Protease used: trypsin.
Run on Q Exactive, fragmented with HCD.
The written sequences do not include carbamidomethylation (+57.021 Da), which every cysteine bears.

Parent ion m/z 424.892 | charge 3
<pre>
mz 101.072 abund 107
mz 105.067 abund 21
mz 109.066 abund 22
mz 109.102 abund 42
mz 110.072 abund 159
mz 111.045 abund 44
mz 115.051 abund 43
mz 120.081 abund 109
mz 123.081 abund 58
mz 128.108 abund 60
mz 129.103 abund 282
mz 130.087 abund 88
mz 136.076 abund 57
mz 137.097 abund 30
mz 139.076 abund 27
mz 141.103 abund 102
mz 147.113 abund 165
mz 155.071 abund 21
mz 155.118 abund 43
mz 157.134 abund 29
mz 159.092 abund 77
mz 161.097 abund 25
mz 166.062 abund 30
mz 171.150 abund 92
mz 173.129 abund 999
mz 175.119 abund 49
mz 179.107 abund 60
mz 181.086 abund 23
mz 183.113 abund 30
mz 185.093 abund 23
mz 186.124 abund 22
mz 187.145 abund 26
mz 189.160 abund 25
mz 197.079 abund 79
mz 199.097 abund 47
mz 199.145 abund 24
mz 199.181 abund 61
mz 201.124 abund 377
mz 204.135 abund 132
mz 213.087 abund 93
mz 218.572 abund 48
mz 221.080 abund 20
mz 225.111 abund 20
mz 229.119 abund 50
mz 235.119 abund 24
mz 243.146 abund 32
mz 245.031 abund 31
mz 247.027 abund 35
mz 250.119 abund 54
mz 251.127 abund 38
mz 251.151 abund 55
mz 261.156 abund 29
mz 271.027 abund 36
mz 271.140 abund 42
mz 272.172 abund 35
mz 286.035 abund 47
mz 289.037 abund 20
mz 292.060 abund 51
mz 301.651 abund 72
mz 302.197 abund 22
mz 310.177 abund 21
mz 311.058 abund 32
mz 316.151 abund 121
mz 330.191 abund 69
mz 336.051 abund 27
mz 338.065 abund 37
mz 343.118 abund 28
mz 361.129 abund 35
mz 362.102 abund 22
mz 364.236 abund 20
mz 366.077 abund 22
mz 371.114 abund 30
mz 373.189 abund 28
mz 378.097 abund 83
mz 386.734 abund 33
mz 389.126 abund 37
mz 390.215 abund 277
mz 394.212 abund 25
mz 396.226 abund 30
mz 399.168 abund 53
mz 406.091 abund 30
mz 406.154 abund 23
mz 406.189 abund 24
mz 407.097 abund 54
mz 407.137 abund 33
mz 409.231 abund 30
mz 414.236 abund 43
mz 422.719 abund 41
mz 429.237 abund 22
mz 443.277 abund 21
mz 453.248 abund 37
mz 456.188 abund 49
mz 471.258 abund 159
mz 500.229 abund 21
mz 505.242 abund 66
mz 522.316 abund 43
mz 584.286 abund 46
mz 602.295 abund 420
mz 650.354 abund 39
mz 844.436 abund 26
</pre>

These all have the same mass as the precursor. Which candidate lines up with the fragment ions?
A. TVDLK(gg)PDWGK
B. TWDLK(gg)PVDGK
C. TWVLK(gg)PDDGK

A. b and y ions matched: 11 for A, 2 for B and 2 for C.

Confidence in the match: 99%
Matched peaks: 129.10 -> y(1)-H2O | 130.09 -> y(1)-NH3 | 147.11 -> y(1) | 159.09 -> Imm-W | 173.13 -> a(2) | 183.11 -> b(2)-H2O | 185.09 -> internal PD-CO | 186.12 -> y(2)-H2O | 201.12 -> b(2) | 204.14 -> y(2) | 213.09 -> internal PD | 229.12 -> internal DL | 301.65 -> y(5)++ | 316.15 -> b(3) | 373.19 -> y(3)-NH3 | 390.22 -> y(3) | 399.17 -> internal PDW | 422.72 -> y(6)++ | 429.24 -> b(4) | 456.19 -> internal PDWG | 471.26 -> internal DLK(gg) | 505.24 -> y(4) | 584.29 -> y(5)-H2O | 602.30 -> y(5) | 844.44 -> y(6)